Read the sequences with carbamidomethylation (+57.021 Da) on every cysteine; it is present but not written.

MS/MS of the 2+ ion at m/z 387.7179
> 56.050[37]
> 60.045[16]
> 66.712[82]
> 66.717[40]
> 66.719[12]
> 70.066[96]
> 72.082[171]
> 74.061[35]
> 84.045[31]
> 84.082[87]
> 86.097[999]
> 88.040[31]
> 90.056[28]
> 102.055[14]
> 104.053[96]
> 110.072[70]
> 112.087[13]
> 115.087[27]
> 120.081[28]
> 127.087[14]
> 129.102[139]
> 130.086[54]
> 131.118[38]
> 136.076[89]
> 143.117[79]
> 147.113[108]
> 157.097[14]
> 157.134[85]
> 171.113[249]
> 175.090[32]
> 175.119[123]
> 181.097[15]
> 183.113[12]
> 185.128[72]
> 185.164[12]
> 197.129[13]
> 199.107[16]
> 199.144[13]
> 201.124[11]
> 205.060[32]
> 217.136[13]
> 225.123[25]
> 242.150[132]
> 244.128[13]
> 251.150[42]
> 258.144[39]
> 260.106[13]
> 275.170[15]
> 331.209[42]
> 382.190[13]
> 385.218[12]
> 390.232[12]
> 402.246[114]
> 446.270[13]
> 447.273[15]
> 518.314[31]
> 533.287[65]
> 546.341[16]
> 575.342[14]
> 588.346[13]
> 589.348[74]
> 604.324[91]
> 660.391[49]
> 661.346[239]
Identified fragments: y1 +R = 175.12, y3 +GV = 331.21, y4 +A = 402.25, y5 +M = 533.29, y6 +A = 604.32, y7 +G = 661.35, b2 +LG = 171.11, b3 +A = 242.15, y4-17 = 385.22, a2 = 143.12, internal-GV-28 = 129.10, internal-GV = 157.10, internal-GAM = 260.11, V immonium = 72.08, L/I immonium = 86.10, M immonium = 104.05, R-17 immonium = 112.09
Putative peptide: LGAMAGVR, 99%
Modifications: none | Formula: C32H59N11O9S | Theoretical neutral mass: 773.4218 Da | Matched intensity: 61% | Protein match: Vegetative protein (MXAN_7355, Q1CVW0) | Location: 53-60 | Taxon: Myxococcus xanthus | Order not shown by the fragments: G6-V7

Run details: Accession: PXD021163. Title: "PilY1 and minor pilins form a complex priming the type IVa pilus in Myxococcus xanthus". The sample was sourced from Myxococcus xanthus DK 1622. The sample: strain: DK1622 derivative. Digestion was done with trypsin. Spectra from Q Exactive.